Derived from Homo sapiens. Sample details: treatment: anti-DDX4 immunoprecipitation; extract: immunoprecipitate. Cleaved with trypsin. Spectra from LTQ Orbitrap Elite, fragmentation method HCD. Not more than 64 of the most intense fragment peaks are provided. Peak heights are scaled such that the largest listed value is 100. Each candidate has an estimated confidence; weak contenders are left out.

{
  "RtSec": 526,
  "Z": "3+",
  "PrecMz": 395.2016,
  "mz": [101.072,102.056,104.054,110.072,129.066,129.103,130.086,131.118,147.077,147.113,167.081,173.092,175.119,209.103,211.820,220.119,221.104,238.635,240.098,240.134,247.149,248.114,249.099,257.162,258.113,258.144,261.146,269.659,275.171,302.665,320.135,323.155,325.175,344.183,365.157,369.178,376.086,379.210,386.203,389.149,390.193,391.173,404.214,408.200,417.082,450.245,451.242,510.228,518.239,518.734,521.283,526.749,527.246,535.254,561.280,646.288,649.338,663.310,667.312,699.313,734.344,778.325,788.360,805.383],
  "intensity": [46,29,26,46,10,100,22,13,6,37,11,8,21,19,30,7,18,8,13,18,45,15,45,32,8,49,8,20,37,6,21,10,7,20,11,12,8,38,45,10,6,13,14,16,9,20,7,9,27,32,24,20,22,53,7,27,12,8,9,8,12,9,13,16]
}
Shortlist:
  LQHAAQMEQK [firm]
Modified residues: none | Molecular formula: C49H82N16O16S | Theoretical neutral mass: 1182.5815 Da | From protein: Inositol 1,4,5-trisphosphate-gated calcium channel ITPR3 (ITPR3, Q14573) | Position in protein: 93-102 | Neutral mass: 1182.583 Da
Fragment assignments: {"y1+": 147.113, "y2+": 275.171, "y3+": 404.214, "y4+": 535.254, "y5+": 663.310, "y6+": 734.344, "y7+": 805.383, "b3+": 379.210, "b4+": 450.245, "b5+": 521.283, "b5++": 261.146, "b6+": 649.338, "b6++": 325.175, "y1-H2O+": 129.103, "y1-NH3+": 130.086, "y2-H2O+": 257.162, "y2-NH3+": 258.144, "y3-H2O+": 386.203, "y5-NH3+": 646.288, "y5-H2O++": 323.155, "y7-NH3+": 788.360, "y9-H2O++": 526.749, "y9-NH3++": 527.246, "int. HA": 209.103, "int. QME": 389.149, "int. QHAA": 408.200, "imm Q": 101.072, "imm E": 102.056, "imm M": 104.054, "imm H": 110.072}